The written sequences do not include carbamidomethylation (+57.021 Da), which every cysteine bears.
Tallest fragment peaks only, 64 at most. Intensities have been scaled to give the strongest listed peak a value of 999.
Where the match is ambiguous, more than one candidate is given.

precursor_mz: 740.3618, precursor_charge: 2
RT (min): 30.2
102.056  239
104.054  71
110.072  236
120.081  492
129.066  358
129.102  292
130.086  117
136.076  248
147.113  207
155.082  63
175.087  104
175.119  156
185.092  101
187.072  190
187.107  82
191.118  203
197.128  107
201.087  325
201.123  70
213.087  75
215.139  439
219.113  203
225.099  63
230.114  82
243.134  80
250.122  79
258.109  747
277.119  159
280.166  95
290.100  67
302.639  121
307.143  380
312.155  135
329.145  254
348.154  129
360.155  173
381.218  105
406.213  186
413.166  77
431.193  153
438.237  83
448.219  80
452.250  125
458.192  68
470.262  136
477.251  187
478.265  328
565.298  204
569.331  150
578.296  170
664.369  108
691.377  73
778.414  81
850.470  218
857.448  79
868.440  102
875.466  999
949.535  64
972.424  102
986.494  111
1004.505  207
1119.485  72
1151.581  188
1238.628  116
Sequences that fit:
1) AGEAFEPSLTAVCK, 99%
Molecular formula: C64H102N16O22S; From protein: Uridine kinase (EmuJ_000188900, A0A087W0C4); Residues: 436-449; Protein's organism: Echinococcus multilocularis; Precursor neutral mass: 1478.709 Da
Peak labels:
147.113	y1+
307.143	y2+
406.213	y3+
477.251	y4+
578.296	y5+
691.377	y6+
778.414	y7+
875.466	y8+
438.237	y8++
1004.505	y9+
1151.581	y10+
129.066	b2+
258.109	b3+
329.145	b4+
129.102	y1-H2O+
130.086	y1-NH3+
857.448	y8-H2O+
986.494	y9-H2O+
230.114	a3+
185.092	internal PS
187.072	internal GE
191.118	internal AF-CO
197.128	internal LT-H2O
201.087	internal EA
201.123	internal SL
215.139	internal LT
219.113	internal AF
277.119	internal FE
348.154	internal EAF
470.262	internal PSLTA
569.331	internal PSLTAV
102.056	E immonium
120.081	F immonium

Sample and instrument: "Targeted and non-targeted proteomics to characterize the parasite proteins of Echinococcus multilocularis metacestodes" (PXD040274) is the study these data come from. This one is from Echinococcus multilocularis. Conditions of this sample: material: metacestode vesicle tissue; method: nanoLC C18, Q Exactive, data-dependent label-free. Proteins were subjected to digestion with trypsin. The peptide ions were fragmented by HCD.